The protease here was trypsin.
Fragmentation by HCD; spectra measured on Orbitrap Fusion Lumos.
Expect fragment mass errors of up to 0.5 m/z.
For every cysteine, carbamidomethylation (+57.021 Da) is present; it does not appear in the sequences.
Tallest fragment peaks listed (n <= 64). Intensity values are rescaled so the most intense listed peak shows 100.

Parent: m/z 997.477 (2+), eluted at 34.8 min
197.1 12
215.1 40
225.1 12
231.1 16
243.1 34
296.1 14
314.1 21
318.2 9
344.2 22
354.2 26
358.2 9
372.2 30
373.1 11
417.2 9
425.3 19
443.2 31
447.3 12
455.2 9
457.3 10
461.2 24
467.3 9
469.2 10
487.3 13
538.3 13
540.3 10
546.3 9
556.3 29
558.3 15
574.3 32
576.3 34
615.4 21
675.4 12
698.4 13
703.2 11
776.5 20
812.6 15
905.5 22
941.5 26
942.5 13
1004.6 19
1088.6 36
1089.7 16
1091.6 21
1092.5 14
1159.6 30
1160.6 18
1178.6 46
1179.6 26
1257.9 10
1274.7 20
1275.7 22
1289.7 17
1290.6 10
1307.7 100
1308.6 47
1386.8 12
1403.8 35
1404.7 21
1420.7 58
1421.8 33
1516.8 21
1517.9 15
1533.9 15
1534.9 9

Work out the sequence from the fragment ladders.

Given a precursor m/z of 997.477 and a charge of 2+, the neutral mass equals 1992.939 Da.

y series, C-terminal end first, starting from the mass of water plus a proton (19.018):
y? 318.2: +299.2 = perhaps L/I + W (order unknown)
y? 447.3: +129.1 = E
y? 576.3: +129.0 = E
y? 675.4: +99.1 = V
y? 776.5: +101.1 = T
y? 905.5: +129.0 = E
y? 1004.6: +99.1 = V
y? 1091.6: +87.0 = S
y? 1178.6: +87.0 = S
y? 1307.7: +129.1 = E
y? 1420.7: +113.0 = L/I
y? 1533.9: +113.2 = L/I
Mass difference, last y ion to MH+: 460.0 = an unread stretch

The b-ion series, read from the N-terminus, with a start of 1.007 (one proton):
b2 231.1: +230.1 = perhaps D + D, or E + T, or M + V (order unknown)
b4 461.2: +230.1 = perhaps D + D, or E + T, or M + V (order unknown)
b5 574.3: +113.1 = L/I

The steps fix {230.1}{230.1}LLESSVETVEE{299.2}, where a mass stands for residues that they leave open. L stands for leucine or isoleucine, which have the same mass.

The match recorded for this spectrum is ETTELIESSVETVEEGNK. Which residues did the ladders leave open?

Gap 230.1 -> ET (230.090)
Gap 230.1 -> TE (230.090)
Gap 299.2 -> GNK (299.159)
Peptide mass: 1992.938 Da (calculated).

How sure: almost certain, 99%
Peak identities: b2 (231.1); y2-18 (243.1); b3-18 (314.1); y3 (318.2); b4-18 (443.2); y4 (447.3); b4 (461.2); a5 or y10^2 (546.3); b5-18 (556.3); y5-18 (558.3); b5 (574.3); y5 (576.3); y6 (675.4); y7 (776.5); y8 (905.5); y9 (1004.6); y10 (1091.6); y10 13C (1092.5); y11 (1178.6); y11 13C (1179.6); y12 (1307.7); y12 13C (1308.6); y13 (1420.7); y13 13C (1421.8); y14 (1533.9); y14 13C (1534.9)